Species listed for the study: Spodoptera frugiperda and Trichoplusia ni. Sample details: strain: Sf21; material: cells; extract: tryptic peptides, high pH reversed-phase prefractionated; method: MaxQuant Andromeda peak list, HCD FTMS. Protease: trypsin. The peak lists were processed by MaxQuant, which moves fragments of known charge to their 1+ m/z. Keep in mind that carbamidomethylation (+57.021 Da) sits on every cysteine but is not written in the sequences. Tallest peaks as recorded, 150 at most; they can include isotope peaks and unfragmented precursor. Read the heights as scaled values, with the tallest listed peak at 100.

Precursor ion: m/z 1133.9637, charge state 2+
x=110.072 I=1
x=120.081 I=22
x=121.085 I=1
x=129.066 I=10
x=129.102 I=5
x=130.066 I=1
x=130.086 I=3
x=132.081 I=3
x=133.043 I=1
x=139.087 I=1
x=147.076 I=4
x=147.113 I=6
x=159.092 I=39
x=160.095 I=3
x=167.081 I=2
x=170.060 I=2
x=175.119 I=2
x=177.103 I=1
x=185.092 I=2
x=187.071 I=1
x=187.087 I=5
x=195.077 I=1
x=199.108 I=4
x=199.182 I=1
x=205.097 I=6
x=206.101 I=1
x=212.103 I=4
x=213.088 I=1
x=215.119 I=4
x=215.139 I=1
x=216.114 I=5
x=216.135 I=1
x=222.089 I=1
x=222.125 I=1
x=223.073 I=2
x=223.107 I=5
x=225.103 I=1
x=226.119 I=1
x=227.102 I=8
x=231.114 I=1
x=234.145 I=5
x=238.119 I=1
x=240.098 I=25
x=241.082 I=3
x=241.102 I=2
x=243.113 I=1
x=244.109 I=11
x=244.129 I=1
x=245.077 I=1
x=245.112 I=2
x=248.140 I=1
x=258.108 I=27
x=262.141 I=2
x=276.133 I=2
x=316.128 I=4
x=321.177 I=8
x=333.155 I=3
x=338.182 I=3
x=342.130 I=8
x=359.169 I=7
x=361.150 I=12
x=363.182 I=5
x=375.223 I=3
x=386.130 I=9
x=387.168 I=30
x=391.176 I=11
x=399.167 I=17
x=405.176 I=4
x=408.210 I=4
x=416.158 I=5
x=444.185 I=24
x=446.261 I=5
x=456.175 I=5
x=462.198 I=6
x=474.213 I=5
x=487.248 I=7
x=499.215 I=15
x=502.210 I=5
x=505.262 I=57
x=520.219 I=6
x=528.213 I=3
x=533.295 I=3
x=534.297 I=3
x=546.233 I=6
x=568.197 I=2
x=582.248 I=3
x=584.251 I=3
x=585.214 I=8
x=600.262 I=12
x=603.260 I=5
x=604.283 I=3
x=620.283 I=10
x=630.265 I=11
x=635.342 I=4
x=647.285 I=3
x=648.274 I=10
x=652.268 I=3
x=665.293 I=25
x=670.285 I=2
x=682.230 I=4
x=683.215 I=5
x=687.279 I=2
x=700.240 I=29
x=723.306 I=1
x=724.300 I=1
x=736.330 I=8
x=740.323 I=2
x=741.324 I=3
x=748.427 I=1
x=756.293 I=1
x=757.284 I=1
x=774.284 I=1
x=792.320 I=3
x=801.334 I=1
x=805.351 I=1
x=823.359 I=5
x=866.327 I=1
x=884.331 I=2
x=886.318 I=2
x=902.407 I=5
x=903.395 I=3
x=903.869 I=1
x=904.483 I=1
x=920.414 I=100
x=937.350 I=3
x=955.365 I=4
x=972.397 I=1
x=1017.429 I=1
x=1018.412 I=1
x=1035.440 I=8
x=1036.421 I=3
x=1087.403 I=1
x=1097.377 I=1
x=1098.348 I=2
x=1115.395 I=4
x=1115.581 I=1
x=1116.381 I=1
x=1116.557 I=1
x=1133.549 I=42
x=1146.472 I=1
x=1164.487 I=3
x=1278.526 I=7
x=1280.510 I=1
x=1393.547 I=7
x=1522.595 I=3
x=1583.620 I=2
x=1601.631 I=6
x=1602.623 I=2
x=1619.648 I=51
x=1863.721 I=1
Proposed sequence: EQFGWPEDNEDPSACPSSSK
Assignment confidence: 0.99
Also possible: none close
Elemental formula: C95H135N25O38S; Theoretical neutral mass: 2265.9121 Da; Precursor error: +0.3 ppm; Matched intensity: 68%; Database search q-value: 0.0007; Precursor neutral mass: 2265.913 Da
Ions assigned:
  120.081 immonium F
  121.085 immonium F isotope
  129.102 y1-H2O
  130.086 y1-NH3
  133.043 immonium C(cam)
  147.113 y1
  159.092 immonium W
  160.095 immonium W isotope
  167.081 PS-H2O internal
  177.103 FG-CO internal
  185.092 PS internal
  199.108 PE-CO internal
  205.097 FG internal
  206.101 FG internal isotope
  213.088 DP internal
  216.114 GW-CO internal
  216.135 y2-H2O
  227.102 PE internal
  234.145 y2
  240.098 b2-H2O
  241.082 b2-NH3
  241.102 b2-H2O isotope
  244.109 GW internal
  245.077 ED internal
  245.112 GW internal isotope
  248.140 QF-CO internal
  258.108 b2
  276.133 QF internal
  321.177 y3
  333.155 QFG internal
  342.130 PED internal
  387.168 b3-H2O
  391.176 FGW internal
  405.176 b3
  408.210 y4
  416.158 PSAC internal
  444.185 b4-H2O
  456.175 PEDN internal
  462.198 b4
  487.248 y5-H2O
  505.262 y5
  585.214 PEDNE internal
  620.283 a5
  630.265 b5-H2O
  647.285 y6-H2O
  648.274 b5
  665.293 y6
  700.240 PEDNED internal
  736.330 y7
  805.351 y8-H2O
  823.359 y8
  902.407 y9-H2O
  903.395 y9-NH3
  920.414 y9
  1017.429 y10-H2O
  1018.412 y10-NH3
  1035.440 y10
  1146.472 y11-H2O
  1164.487 y11
  1278.526 y12
  1393.547 y13
  1522.595 y14
  1601.631 y15-H2O
  1602.623 y15-H2O isotope
  1619.648 y15